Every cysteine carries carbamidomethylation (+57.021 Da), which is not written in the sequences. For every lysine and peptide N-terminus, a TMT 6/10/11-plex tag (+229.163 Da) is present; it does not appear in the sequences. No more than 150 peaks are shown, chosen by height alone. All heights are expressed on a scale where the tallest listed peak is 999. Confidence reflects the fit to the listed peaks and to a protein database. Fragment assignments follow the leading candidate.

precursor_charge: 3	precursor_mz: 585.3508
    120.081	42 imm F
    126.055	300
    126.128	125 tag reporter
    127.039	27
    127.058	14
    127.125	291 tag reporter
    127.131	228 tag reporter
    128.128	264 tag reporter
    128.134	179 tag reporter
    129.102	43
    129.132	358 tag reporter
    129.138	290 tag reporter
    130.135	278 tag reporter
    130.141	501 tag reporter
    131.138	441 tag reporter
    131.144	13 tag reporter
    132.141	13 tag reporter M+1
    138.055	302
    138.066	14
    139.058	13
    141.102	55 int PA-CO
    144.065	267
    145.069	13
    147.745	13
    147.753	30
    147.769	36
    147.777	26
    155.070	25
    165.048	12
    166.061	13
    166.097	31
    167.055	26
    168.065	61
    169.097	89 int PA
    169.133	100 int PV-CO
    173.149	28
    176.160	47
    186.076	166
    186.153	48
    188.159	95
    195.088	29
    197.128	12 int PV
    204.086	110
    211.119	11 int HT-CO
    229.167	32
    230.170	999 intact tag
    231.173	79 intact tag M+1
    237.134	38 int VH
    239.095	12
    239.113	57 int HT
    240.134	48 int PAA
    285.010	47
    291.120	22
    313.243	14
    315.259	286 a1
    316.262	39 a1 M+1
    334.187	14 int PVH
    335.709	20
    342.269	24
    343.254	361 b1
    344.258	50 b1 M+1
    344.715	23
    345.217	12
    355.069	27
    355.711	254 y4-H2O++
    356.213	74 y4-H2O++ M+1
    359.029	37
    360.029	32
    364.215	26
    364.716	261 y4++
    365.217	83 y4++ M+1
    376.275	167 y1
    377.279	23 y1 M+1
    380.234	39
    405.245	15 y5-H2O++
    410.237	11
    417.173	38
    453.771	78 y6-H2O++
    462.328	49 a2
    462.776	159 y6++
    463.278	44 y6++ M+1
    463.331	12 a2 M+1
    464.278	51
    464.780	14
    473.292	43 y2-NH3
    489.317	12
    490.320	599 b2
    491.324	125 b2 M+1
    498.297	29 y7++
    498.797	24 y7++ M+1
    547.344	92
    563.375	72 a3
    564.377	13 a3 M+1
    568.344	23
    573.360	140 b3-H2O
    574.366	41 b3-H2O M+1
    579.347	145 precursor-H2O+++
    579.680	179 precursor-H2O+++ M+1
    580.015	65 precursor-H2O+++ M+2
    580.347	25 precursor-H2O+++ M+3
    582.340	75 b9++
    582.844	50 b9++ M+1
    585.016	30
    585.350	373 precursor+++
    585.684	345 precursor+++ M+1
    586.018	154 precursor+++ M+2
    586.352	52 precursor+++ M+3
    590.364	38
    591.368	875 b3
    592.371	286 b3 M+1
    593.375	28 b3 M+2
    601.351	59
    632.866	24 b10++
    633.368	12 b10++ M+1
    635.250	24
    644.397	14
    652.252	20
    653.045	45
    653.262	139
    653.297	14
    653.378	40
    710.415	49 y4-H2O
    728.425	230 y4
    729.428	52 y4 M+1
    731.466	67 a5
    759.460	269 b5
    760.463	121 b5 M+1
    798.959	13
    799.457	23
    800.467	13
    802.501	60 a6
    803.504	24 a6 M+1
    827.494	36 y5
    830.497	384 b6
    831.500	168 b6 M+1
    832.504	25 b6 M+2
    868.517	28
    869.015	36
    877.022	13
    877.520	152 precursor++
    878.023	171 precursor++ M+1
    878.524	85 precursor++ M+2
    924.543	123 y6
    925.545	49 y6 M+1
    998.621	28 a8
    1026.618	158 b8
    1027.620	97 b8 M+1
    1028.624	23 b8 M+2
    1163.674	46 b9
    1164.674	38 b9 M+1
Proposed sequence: IFTPAAPVHTNK
Est. probability: 99%
Modified residues: only the fixed ones | Calculated mass: 1753.0292 Da | Matched intensity: 81% | Bonds covered: 10 of 11 | From protein: Putative divalent cation/proton antiporter TMEM165 (TMEM165, Q9HC07)

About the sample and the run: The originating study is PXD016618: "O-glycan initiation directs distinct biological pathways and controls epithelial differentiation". Taxon: Homo sapiens. Experimental condition: run type: fraction series; strain: HaCaT; material: keratinocyte cell line; extract: Jacalin lectin enriched desialylated O-glycopeptides; method: TMT10plex, Orbitrap Fusion, HCD/ETD; mixed conditions: wild type, GALNT1 knockout, GALNT2 knockout, GALNT3 knockout (three clones each); fraction: high pH fraction 8. Digest: trypsin.